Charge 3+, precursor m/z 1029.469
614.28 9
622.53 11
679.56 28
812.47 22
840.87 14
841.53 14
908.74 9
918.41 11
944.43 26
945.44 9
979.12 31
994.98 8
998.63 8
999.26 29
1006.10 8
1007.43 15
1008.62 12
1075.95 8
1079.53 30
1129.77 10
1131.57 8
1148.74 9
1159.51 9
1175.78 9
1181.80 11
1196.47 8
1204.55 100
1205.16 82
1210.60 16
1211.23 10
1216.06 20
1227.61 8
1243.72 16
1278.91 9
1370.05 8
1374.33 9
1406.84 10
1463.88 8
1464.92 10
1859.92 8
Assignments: 679.56 -> b(8), 812.47 -> y(17)^2, 840.87 -> y(18)^2, 944.43 -> y(10), 945.44 -> y(10) 13C, 1007.43 -> y(21)^2 or b(22)^2, 1131.57 -> b(13), 1204.55 -> y(25)^2, 1210.60 -> y(13)-17, 1227.61 -> y(13), 1278.91 -> b(14), 1406.84 -> b(15), 1463.88 -> b(16), 1859.92 -> b(20)
Likeliest peptide: GLPGP(ox)P(ox)GAP(ox)GPQGFQGPP(ox)GEPGEP(ox)GGSGP(ox)MGPR
Probability correct: 0.15
Other possibilities: GLPGP(ox)P(ox)GAP(ox)GPQGFQGPP(ox)GEP(ox)GEP(ox)GGSGPMGPR, probability 0.10; GLP(ox)GPP(ox)GAP(ox)GPQGFQGPPGEP(ox)GEP(ox)GGSGP(ox)MGPR, probability 0.10
Positional isomers that this scan does not fully resolve.
Observed mass: 3085.385 Da

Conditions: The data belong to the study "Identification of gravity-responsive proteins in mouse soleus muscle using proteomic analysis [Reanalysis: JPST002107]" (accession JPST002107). The sample was obtained from Mus musculus. Experimental condition: strain: C57BL/6J; material: soleus muscle; treatment: hypergravity. Digestion: trypsin. Source instrument: LTQ Orbitrap Elite. Low-resolution MS/MS; allow 0.5 m/z on fragment masses.